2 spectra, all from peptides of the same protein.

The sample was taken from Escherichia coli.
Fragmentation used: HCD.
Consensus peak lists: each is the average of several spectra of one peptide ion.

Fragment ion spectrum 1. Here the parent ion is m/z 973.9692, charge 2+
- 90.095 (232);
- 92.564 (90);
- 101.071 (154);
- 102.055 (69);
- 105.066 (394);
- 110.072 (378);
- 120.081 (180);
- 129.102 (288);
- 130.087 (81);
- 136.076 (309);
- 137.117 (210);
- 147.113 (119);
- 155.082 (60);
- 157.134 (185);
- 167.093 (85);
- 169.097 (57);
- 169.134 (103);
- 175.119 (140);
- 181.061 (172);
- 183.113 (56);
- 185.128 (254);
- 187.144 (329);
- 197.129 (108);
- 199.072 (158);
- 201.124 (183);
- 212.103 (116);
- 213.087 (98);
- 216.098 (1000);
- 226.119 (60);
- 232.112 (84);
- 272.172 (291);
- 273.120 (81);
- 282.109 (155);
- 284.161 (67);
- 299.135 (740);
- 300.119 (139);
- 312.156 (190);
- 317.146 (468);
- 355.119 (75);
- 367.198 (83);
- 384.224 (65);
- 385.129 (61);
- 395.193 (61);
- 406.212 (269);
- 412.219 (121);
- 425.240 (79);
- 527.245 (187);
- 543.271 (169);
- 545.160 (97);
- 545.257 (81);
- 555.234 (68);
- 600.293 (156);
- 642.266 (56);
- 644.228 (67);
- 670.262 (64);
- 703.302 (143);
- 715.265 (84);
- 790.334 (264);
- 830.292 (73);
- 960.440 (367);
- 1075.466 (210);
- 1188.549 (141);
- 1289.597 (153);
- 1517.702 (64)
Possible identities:
* SQTIDLTLDGLSCGHC[Carbamidomethyl]VK | 99%
Ions assigned: y1 = 147.113 | y3 = 406.212 | y4 = 543.271 | y5 = 600.293 | y6 = 703.302 | y7 = 790.334 | y9 = 960.440 | y10 = 1075.466 | y11 = 1188.549 | y12 = 1289.597 | y14 = 1517.702 | b2 = 216.098 | b3 = 317.146 | b5 = 545.257 | y1-18 = 129.102 | y1-17 = 130.087 | b2-17 = 199.072 | b3-18 = 299.135 | b3-17 = 300.119 | b4-18 = 412.219 | b5-18 = 527.245 | int. LS-18 = 183.113 | int. LS = 201.124 | int. GHC[Carbamidomethyl] = 355.119 | int. SCGH = 385.129 | immonium Q = 101.071 | immonium H = 110.072

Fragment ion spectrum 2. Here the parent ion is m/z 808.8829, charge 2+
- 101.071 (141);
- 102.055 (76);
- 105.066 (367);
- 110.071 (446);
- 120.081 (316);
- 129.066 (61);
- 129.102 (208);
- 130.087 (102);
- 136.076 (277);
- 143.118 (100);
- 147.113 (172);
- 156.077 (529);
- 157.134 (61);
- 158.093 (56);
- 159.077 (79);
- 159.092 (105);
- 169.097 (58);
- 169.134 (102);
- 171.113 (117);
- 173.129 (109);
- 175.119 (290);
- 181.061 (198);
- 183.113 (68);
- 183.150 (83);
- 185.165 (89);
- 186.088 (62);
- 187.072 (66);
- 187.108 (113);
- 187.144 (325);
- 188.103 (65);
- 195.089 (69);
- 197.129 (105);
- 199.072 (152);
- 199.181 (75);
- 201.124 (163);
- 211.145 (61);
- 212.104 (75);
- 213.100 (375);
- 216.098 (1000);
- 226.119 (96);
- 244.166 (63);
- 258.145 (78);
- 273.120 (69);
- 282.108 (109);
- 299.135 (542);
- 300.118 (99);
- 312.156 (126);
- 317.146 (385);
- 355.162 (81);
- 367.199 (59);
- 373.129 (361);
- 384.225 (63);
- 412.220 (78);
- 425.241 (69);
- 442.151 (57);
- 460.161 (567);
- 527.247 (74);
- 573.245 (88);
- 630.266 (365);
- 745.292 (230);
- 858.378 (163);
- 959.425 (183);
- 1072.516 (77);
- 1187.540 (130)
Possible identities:
* SQTIDLTLDGLSC[Carbamidomethyl]GH | 99%
Ions assigned: y1 = 156.077 | y2 = 213.100 | y3 = 373.129 | y4 = 460.161 | y5 = 573.245 | y6 = 630.266 | y7 = 745.292 | y8 = 858.378 | y9 = 959.425 | y10 = 1072.516 | y11 = 1187.540 | b2 = 216.098 | b3 = 317.146 | y2-18 = 195.089 | y4-18 = 442.151 | b2-17 = 199.072 | b3-18 = 299.135 | b3-17 = 300.118 | b4-18 = 412.220 | b5-18 = 527.247 | a2 = 188.103 | int. GL-28 = 143.118 | int. GL = 171.113 | int. LS-28 = 173.129 | int. LS-18 = 183.113 | int. LS = 201.124 | int. GLS = 258.145 | immonium Q = 101.071 | immonium H = 110.071

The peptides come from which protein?
Copper-exporting P-type ATPase (copA, Q59385).

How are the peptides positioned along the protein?
SQTIDLTLDGLSCGH (2-16), SQTIDLTLDGLSCGHCVK (2-19).

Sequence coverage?
They cover 2% of the protein, 18 of its 834 residues.